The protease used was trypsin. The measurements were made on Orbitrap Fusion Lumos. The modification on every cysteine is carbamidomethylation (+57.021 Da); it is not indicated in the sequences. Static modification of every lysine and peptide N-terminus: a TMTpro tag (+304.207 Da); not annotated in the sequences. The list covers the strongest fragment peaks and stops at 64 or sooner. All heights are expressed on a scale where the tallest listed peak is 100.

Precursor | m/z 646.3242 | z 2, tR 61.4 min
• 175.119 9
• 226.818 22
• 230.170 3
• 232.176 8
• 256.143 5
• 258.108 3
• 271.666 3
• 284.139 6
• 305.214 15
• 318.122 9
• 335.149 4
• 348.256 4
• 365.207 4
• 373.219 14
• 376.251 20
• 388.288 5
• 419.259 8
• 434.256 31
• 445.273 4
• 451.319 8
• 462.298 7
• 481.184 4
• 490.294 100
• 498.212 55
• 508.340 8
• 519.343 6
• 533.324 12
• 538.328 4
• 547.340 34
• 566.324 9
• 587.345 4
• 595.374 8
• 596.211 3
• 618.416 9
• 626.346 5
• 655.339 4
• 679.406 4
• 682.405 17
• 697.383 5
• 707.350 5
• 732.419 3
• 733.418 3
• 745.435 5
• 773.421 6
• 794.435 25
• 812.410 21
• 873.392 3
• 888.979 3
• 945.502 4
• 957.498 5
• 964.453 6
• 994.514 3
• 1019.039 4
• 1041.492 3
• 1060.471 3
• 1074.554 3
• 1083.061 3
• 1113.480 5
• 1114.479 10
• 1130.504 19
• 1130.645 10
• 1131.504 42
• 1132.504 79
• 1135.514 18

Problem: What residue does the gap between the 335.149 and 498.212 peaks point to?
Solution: Gap of 163.063 observed, consistent with residue mass 163.063 for tyrosine (Y).

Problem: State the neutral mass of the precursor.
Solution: From (m/z − 1.00728) × 2 we get 1290.634 Da.

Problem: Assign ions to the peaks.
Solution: y1 +R 175.119, y2 +C 335.149, y3 +Y 498.212, y6 +FLD 873.392, b1 +N 419.259, b2 +F 566.324, b3 +L 679.406, b4 +D 794.435, b5 +Y 957.498, y2-NH3 318.122, y3-NH3 481.184, y4-NH3 596.211, a2 538.328, cleaved tag 305.214

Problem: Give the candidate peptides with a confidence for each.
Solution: NFLDYCR
Confidence: near certain, 99%

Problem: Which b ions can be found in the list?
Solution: b1, b2, b3, b4 and b5.

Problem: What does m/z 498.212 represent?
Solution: At m/z 498.212: y3, corresponding to the last 3 residues (YCR), charge 1+.

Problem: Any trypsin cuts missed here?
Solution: No.

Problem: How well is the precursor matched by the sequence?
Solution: The error is -1.0 ppm, given a calculated m/z of 646.3249.